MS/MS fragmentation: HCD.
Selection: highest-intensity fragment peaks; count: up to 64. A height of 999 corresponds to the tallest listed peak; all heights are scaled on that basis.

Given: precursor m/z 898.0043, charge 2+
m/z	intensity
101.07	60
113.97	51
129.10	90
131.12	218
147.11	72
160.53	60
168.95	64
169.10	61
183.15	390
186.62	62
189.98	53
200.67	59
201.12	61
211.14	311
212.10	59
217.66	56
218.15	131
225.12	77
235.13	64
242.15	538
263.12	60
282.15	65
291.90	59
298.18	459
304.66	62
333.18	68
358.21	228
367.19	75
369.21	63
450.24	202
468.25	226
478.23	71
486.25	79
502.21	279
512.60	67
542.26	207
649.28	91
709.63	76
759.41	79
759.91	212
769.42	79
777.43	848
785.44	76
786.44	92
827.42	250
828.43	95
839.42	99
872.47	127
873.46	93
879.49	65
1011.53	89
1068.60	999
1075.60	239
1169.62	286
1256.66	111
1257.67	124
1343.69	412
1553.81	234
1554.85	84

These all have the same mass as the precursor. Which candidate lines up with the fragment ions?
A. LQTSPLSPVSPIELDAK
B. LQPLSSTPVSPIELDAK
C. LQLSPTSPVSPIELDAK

B
Ion types: b and y; matched: 9 for A, 12 for B and 10 for C.

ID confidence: near certain
Interpreted peaks:
  147.11 y1+
  218.15 y2+
  333.18 y3+
  785.44 y7+
  872.47 y8+
  1068.60 y10+
  1169.62 y11+
  1256.66 y12+
  1343.69 y13+
  1553.81 y15+
  777.43 y15++
  242.15 b2+
  129.10 y1-H2O+
  201.12 y2-NH3+
  225.12 b2-NH3+
  183.15 int(PL-CO)
  211.14 int(PL)
  298.18 int(PLS)
  101.07 imm Q
  1257.67 y12+ 13C